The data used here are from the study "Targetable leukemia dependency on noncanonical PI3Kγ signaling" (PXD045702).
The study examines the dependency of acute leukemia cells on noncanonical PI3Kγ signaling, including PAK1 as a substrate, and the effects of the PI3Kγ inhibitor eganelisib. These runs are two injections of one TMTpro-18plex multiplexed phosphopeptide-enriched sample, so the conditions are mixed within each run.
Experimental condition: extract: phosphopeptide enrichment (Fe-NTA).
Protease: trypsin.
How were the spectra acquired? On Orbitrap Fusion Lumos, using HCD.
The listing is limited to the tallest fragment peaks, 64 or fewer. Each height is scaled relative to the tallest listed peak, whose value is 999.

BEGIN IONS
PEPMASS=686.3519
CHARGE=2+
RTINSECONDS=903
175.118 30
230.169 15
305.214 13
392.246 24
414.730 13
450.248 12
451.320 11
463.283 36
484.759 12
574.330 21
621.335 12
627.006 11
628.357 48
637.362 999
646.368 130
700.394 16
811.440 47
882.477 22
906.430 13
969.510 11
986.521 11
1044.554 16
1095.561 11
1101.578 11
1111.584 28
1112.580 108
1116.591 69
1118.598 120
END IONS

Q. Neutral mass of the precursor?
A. 1370.689 Da, which is the difference m/z − 1.00728 multiplied by 2.

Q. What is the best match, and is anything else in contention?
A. (+304.21)-SAPAS(+79.97)QASLR - 99%

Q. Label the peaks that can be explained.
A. y1 175.12 | cleaved tag 305.21 | b1 392.25 | b2 463.28 | y5 574.33 | precursor-H3PO4^2 637.36 | b5-H3PO4 700.39 | y8-H3PO4 811.44 | y9-H3PO4 882.48 | b8-H3PO4 986.52

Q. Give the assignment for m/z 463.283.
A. The signal at m/z 463.283 corresponds to b2, namely the first 2 residues (SA), charge 1+.

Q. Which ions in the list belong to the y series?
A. y1 and y5.